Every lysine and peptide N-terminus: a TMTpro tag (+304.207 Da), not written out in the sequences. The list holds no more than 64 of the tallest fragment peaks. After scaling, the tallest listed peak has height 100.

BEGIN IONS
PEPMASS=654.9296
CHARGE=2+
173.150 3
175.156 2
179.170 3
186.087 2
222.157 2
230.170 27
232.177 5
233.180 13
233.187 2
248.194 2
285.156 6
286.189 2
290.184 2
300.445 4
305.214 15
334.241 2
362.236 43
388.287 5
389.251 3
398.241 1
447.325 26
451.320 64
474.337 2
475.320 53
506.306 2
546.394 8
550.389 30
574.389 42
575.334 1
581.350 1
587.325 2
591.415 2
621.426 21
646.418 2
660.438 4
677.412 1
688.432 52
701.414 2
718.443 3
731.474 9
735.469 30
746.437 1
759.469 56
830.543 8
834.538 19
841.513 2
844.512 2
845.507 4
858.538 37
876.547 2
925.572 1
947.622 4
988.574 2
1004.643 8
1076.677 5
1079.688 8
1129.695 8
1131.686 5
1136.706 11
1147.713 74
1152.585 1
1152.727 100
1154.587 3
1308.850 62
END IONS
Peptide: GIVNAVK
Confidence in the match: very strong
Alternative assignments: -
Formula: C47[13C]14H107N11[15N]4O15
Explained intensity: 65%
Bond coverage: 6 of 6
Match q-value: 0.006
Organism: Homo sapiens
Residues the ladder does not order: none
Fragment matches:
186.087  NA internal
285.156  VNA internal
305.214  tag ion
334.241  a1
362.236  b1
398.241  IVNA internal
447.325  a2
451.320  y1
475.320  b2
546.394  a3
550.389  y2
574.389  b3
621.426  y3
646.418  precursor-NH3++
660.438  a4
688.432  b4
718.443  y4-NH3
731.474  a5
735.469  y4
759.469  b5
830.543  a6
834.538  y5
841.513  b6-NH3
858.538  b6
947.622  y6
1308.850  precursor

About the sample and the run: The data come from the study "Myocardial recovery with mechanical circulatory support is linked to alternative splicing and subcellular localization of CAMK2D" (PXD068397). The sample derives from Homo sapiens. The protease used was trypsin. Acquisition was done on Q Exactive HF-X. Where isotope peaks gave a fragment's charge, it was converted to its singly charged m/z.